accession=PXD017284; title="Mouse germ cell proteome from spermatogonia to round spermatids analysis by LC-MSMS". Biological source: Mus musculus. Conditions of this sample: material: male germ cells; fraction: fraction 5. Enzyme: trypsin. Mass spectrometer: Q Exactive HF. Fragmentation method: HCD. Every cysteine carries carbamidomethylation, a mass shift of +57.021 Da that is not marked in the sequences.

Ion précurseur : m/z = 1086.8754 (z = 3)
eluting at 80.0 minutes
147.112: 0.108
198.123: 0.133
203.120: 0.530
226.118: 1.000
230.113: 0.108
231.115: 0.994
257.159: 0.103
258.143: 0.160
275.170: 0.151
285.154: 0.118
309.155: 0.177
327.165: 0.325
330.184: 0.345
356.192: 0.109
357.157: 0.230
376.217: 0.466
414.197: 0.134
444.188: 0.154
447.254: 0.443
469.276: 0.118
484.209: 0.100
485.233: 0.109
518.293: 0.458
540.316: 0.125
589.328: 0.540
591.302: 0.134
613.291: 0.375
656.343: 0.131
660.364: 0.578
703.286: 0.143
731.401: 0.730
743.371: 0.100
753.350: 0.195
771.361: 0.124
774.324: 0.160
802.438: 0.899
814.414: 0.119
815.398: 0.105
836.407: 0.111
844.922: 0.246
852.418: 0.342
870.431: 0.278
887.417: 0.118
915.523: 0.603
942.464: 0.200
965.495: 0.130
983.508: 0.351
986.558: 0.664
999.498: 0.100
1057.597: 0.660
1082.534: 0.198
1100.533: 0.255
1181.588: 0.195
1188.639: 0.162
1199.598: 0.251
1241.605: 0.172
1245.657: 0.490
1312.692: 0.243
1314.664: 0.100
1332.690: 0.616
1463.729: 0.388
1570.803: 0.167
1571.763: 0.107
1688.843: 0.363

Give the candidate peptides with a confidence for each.
1) MVVPTQSAQGTVIGSNPQMSGMAALAAAAAATQK (high)

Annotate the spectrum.
y1 147.112
int. PQ-CO 198.123
a2 203.120
int. PQ 226.118
int. TQ 230.113
b2 231.115
y2-H2O 257.159
y2-NH3 258.143
y2 275.170
int. AAAA 285.154
int. PTQ-H2O 309.155
int. PTQ 327.165
b3 330.184
int. PQM 357.157
y3 376.217
int. PTQS 414.197
int. PQMS 444.188
y4 447.254
int. PTQSA 485.233
y5 518.293
y6 589.328
int. PTQSAQ 613.291
b6 656.343
y7 660.364
y8 731.401
b7 743.371
y9 802.438
b8 814.414
y18-NH3++ 836.407
y18++ 844.922
y10 915.523
b9 942.464
y11 986.558
b10 999.498
y12 1057.597
b11-H2O 1082.534
b11 1100.533
b12-H2O 1181.588
y13 1188.639
b12 1199.598
y14 1245.657
b13 1312.692
y15-H2O 1314.664
y15 1332.690
y16 1463.729
y18 1688.843

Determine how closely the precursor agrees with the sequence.
The m/z should be 1086.8808 in theory, so the error is -5.0 ppm.

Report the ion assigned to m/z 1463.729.
The annotation at m/z 1463.729 is y16, which stands for the last 16 residues (MSGMAALAAAAAATQK), charge 1+.

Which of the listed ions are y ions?
y1, y2, y3, y4, y5, y6, y7, y8, y9, y10, y11, y12, y13, y14, y15, y16 and y18.

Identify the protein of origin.
Host cell factor 1 (Hcfc1, Q61191), residues 525 to 558.